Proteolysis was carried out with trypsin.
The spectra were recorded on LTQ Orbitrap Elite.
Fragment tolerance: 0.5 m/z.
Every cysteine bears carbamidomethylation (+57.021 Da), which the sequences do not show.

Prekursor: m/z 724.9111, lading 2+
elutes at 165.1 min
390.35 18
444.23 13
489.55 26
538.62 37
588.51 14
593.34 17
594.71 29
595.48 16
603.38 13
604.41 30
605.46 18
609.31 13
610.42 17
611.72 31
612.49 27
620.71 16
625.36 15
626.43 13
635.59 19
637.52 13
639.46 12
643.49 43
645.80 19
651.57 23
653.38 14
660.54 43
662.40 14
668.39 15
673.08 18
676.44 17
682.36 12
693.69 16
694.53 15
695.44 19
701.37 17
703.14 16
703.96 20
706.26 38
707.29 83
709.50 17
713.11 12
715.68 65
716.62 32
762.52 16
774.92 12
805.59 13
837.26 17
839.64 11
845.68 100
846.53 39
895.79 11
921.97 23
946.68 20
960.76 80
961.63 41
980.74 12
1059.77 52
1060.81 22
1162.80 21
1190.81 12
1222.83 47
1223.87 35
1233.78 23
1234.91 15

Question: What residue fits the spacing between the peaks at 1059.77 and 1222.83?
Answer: A residue mass of 163.06, that of tyrosine (Y), matches the observed gap of 163.06.

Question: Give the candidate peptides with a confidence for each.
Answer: ILYVDPLPMIFK - 98%

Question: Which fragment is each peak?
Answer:
ion	m/z
b3	390.35
b4	489.55
y4	538.62
b5	604.41
y5	635.59
b6	701.37
precursor-18^2	715.68
y7	845.68
y7 iso1	846.53
y8	960.76
y8 iso1	961.63
y9	1059.77
y9 iso1	1060.81
y10	1222.83
y10 iso1	1223.87

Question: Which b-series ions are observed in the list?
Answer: b3, b4, b5 and b6.

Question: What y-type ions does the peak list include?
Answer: y4, y5, y7, y8, y9 and y10.